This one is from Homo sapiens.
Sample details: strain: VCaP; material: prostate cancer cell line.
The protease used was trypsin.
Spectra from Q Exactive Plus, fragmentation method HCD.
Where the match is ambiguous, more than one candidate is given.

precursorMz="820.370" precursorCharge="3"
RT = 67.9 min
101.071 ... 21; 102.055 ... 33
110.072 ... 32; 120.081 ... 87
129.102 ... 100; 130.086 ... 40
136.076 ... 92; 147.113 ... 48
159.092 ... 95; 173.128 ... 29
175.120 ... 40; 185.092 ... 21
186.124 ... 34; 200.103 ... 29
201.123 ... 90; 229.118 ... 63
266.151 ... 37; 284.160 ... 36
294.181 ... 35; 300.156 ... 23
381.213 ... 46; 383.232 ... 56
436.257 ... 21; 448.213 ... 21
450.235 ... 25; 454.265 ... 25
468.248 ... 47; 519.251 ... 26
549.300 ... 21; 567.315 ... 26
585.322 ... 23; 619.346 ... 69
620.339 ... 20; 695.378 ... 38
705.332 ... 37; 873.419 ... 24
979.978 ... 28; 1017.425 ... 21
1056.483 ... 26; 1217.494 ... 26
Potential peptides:
* GSEHLNSYEAEWDM(ox)VNTVSFK - 0.90
Monoisotopic mass: 2458.0747 Da; Matched intensity: 43%; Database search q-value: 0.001; Source protein: TBC1 domain family member 15 (TBC1D15, Q8TC07); Position in protein: 87-107; Species: Homo sapiens; Precursor neutral mass: 2458.088 Da; Order not fixed by the main ion series: G1-E9, A10-E11, W12-V15, N16-V18
What each peak is: 129.102 y1-H2O+, 159.092 Imm-W, 136.076 Imm-Y, 120.081 Imm-F, 147.113 y1+, 381.213 y3+, 130.086 y1-NH3+, 695.378 y6+, 294.181 y2+, 102.055 Imm-E, 110.072 Imm-H, 1217.494 b11+, 1017.425 b9+